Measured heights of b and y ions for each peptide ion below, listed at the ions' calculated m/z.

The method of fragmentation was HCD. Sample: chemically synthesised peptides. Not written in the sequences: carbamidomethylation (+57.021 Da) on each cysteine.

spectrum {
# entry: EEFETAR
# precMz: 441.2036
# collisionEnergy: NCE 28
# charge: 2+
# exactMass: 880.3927
(175.119 | 0.13) = y1
(246.156 | 0.24) = y2
(259.092 | 0.16) = b2
(312.161 | 0.33) = y5^2+
(347.204 | 1.00) = y3
(476.246 | 0.77) = y4
(623.315 | 0.92) = y5
(752.357 | 0.05) = y6
}

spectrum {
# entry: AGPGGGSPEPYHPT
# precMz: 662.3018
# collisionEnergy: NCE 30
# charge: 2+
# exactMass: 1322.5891
(120.066 | 0.02) = y1
(129.066 | 0.02) = b2
(217.118 | 0.59) = y2
(226.119 | 0.03) = b3
(283.140 | 0.10) = b4
(340.162 | 0.10) = b5
(354.177 | 0.12) = y3
(397.183 | 0.08) = b6
(420.698 | 0.05) = y7^2+
(484.215 | 0.12) = b7
(517.241 | 0.01) = y4
(554.246 | 0.03) = b12^2+
(581.268 | 0.01) = b8
(598.273 | 1.00) = y12^2+
(614.293 | 0.35) = y5
(626.783 | 0.21) = y13^2+
(710.310 | 0.06) = b9
(743.336 | 0.03) = y6
(840.389 | 0.61) = y7
(927.421 | 0.12) = y8
(970.427 | 0.02) = b11
(984.442 | 0.13) = y9
(1041.464 | 0.19) = y10
(1098.485 | 0.20) = y11
(1107.485 | 0.10) = b12
(1195.538 | 0.02) = y12
}

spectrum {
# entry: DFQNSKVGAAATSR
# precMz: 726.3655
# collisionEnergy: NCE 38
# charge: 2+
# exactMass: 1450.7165
(175.119 | 0.12) = y1
(262.151 | 0.05) = y2
(263.103 | 0.19) = b2
(363.199 | 0.05) = y3
(391.161 | 0.11) = b3
(430.751 | 0.03) = y9^2+
(434.236 | 0.09) = y4
(474.267 | 0.02) = y10^2+
(505.204 | 0.04) = b4
(505.273 | 0.13) = y5
(531.289 | 0.03) = y11^2+
(576.310 | 0.10) = y6
(592.236 | 0.05) = b5
(595.318 | 0.02) = y12^2+
(633.331 | 1.00) = y7
(668.852 | 0.03) = y13^2+
(732.400 | 0.80) = y8
(819.400 | 0.04) = b7
(860.495 | 0.28) = y9
(947.527 | 0.32) = y10
(1061.570 | 0.30) = y11
(1189.628 | 0.05) = y12
}

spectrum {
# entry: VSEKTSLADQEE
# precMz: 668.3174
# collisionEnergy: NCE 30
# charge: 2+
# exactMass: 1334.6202
(148.060 | 0.89) = y1
(187.108 | 0.53) = b2
(277.103 | 0.64) = y2
(316.150 | 0.08) = b3
(405.162 | 0.23) = y3
(408.727 | 0.09) = b8^2+
(444.245 | 0.21) = b4
(466.240 | 0.57) = b9^2+
(520.189 | 0.17) = y4
(530.269 | 0.45) = b10^2+
(545.293 | 0.30) = b5
(591.226 | 0.13) = y5
(594.791 | 0.36) = b11^2+
(618.783 | 0.02) = y11^2+
(632.325 | 0.25) = b6
(704.310 | 0.06) = y6
(745.409 | 0.75) = b7
(791.342 | 0.04) = y7
(816.446 | 1.00) = b8
(892.389 | 0.04) = y8
(931.473 | 0.91) = b9
(1020.484 | 0.15) = y9
(1059.532 | 0.57) = b10
(1149.527 | 0.21) = y10
(1188.574 | 0.13) = b11
(1236.559 | 0.23) = y11
}

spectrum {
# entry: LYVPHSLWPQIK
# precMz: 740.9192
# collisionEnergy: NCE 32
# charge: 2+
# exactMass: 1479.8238
(147.113 | 0.20) = y1
(260.197 | 0.17) = y2
(277.155 | 1.00) = b2
(376.223 | 0.06) = b3
(388.255 | 0.03) = y3
(473.276 | 0.02) = b4
(485.308 | 0.75) = y4
(504.785 | 0.41) = y8^2+
(547.295 | 0.02) = b9^2+
(553.311 | 0.59) = y9^2+
(602.846 | 0.09) = y10^2+
(610.335 | 0.03) = b5
(671.388 | 0.19) = y5
(697.367 | 0.03) = b6
(784.472 | 0.12) = y6
(810.451 | 0.04) = b7
(871.504 | 0.45) = y7
(996.530 | 0.10) = b8
(1008.562 | 0.13) = y8
(1105.615 | 0.59) = y9
(1204.684 | 0.05) = y10
(1221.641 | 0.04) = b10
(1367.747 | 0.01) = y11
}

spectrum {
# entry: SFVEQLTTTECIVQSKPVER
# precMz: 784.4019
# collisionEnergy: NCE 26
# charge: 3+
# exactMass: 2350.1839
(175.119 | 0.05) = y1
(235.108 | 0.55) = b2
(334.176 | 0.27) = b3
(463.219 | 0.12) = b4
(500.283 | 0.20) = y4
(591.277 | 0.10) = b5
(672.851 | 0.08) = y11^2+
(704.361 | 0.12) = b6
(715.410 | 0.05) = y6
(723.375 | 0.20) = y12^2+
(773.898 | 0.38) = y13^2+
(824.422 | 1.00) = y14^2+
(843.468 | 0.08) = y7
(880.964 | 0.60) = y15^2+
(942.537 | 0.08) = y8
(944.993 | 0.52) = y16^2+
(1009.515 | 0.55) = y17^2+
(1059.049 | 0.32) = y18^2+
(1215.651 | 0.02) = y10
}

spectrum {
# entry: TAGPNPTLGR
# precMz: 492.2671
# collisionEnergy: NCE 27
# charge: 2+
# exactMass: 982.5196
(173.092 | 0.25) = b2
(175.119 | 0.03) = y1
(230.114 | 0.11) = b3
(232.140 | 0.08) = y2
(272.166 | 0.06) = y5^2+
(329.188 | 0.05) = y6^2+
(345.224 | 0.05) = y3
(377.714 | 0.59) = y7^2+
(406.225 | 0.93) = y8^2+
(441.209 | 0.05) = b5
(441.743 | 0.12) = y9^2+
(446.272 | 0.06) = y4
(543.325 | 1.00) = y5
(657.368 | 0.17) = y6
(754.421 | 0.15) = y7
(811.442 | 0.40) = y8
(882.479 | 0.02) = y9
}

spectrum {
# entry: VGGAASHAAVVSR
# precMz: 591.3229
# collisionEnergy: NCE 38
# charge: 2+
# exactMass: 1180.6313
(157.097 | 0.10) = b2
(175.119 | 0.18) = y1
(214.119 | 0.38) = b3
(262.151 | 0.10) = y2
(285.156 | 0.12) = b4
(356.193 | 0.06) = b5
(361.219 | 0.18) = y3
(370.214 | 0.34) = y7^2+
(413.730 | 0.18) = y8^2+
(449.249 | 0.15) = y9^2+
(460.288 | 0.12) = y4
(484.767 | 0.14) = y10^2+
(513.278 | 0.22) = y11^2+
(531.325 | 0.53) = y5
(541.789 | 0.65) = y12^2+
(602.362 | 1.00) = y6
(651.321 | 0.08) = b8
(722.358 | 0.13) = b9
(739.421 | 0.56) = y7
(821.426 | 0.07) = b10
(826.453 | 0.69) = y8
(897.490 | 0.42) = y9
(968.527 | 0.06) = y10
(1025.549 | 0.15) = y11
(1082.570 | 0.17) = y12
}

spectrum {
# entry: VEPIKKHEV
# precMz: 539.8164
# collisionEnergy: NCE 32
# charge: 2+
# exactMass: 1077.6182
(229.118 | 0.29) = b2
(377.235 | 0.02) = y6^2+
(384.188 | 0.11) = y3
(416.756 | 0.04) = b7^2+
(425.761 | 1.00) = y7^2+
(481.277 | 0.14) = b8^2+
(490.282 | 0.07) = y8^2+
(512.283 | 0.06) = y4
(640.378 | 0.17) = y5
(753.462 | 0.06) = y6
(832.504 | 0.02) = b7
(850.515 | 0.43) = y7
}